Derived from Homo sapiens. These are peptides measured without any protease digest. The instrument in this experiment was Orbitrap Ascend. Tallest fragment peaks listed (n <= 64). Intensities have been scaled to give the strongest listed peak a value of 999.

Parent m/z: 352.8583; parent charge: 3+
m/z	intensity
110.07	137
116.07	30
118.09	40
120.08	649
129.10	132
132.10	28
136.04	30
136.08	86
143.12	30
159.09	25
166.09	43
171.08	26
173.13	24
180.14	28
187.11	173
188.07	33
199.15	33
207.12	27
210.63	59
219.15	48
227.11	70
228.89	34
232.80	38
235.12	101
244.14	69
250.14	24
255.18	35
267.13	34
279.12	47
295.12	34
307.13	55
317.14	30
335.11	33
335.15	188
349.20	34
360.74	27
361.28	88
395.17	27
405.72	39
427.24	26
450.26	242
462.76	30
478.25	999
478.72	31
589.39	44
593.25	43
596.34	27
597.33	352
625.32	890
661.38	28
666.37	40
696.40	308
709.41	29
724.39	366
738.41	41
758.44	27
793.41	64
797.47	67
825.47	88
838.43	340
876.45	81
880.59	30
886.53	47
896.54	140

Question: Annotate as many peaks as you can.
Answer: 110.07 Imm-H, 118.09 y1, 120.08 Imm-F, 207.12 PH-CO internal, 227.11 b2-NH3, 235.12 PH internal, 244.14 b2, 450.26 a4, 478.25 b4, 597.33 a5, 625.32 b5, 696.40 a6, 724.39 b6, 838.43 b7

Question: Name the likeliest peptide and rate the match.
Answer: SRPHFVNTV
P(correct): 99%

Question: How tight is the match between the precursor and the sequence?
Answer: From the calculated m/z, 352.8577, an error of +1.7 ppm follows.

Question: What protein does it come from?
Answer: Kelch domain-containing protein 8B (KLHDC8B, Q8IXV7), residues 240 to 248.

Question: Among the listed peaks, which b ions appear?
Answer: b2, b4, b5, b6 and b7.

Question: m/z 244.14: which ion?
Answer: mz=244.14; ion=b2; description=the first 2 residues (SR), charge 1+